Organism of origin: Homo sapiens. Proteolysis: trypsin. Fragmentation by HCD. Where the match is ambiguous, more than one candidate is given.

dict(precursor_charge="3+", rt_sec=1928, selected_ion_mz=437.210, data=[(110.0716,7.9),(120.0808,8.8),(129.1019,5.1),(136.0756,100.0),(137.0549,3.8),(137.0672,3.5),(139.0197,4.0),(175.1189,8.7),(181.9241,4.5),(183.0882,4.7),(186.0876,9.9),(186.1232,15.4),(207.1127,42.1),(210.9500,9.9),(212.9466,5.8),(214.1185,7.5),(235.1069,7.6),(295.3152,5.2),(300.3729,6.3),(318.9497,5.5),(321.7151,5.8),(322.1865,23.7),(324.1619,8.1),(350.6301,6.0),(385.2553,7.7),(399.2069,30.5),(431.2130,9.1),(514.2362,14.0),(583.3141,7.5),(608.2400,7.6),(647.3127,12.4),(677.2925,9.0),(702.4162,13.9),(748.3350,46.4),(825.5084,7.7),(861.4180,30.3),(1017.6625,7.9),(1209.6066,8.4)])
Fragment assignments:
  110.07 immonium H
  136.08 immonium Y
  175.12 y1
  207.11 a2
  235.11 b2
  399.21 y3
  431.21 y7^2
  514.24 y4
  677.29 y5
  748.34 y6
  861.42 y7
Peptide: YAN[Deamidated]VIAYDHSR
P(correct): 99%
Modifications: deamidation on N3
Molecular formula: C58H84N16O19
Theoretical neutral mass: 1308.6099 Da
Share of listed intensity explained: 59%
Backbone bonds with an ion: 7 of 10
Order not fixed by the main ion series: Y1-A2, N3-V4, H9-S10